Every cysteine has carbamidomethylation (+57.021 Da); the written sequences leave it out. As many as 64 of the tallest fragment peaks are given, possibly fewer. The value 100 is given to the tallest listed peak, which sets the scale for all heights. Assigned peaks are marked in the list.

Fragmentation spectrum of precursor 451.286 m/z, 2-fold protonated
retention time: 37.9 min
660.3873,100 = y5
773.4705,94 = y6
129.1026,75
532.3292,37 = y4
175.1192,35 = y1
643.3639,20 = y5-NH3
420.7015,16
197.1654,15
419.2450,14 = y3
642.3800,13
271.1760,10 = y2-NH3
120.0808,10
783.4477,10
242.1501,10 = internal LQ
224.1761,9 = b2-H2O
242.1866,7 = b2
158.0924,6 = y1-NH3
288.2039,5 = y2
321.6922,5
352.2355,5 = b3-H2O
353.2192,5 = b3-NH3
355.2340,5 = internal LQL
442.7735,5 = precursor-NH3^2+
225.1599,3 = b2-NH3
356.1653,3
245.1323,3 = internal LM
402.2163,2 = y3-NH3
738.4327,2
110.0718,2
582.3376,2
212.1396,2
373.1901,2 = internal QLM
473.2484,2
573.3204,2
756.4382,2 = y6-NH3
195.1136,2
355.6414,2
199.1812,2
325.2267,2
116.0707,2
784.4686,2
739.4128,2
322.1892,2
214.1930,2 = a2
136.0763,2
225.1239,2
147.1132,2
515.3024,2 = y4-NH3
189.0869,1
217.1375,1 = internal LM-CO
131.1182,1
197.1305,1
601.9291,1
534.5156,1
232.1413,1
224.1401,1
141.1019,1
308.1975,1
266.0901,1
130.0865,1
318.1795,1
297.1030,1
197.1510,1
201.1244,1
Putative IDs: {"KLQLMLR": 0.99}
Modified residues: none | Monoisotopic mass: 900.5579 Da | Explained intensity: 66% | Species: Homo sapiens | Precursor neutral mass: 900.557 Da

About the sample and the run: This sample is of Homo sapiens origin. The enzyme used for digestion was trypsin. MS/MS fragmentation: HCD.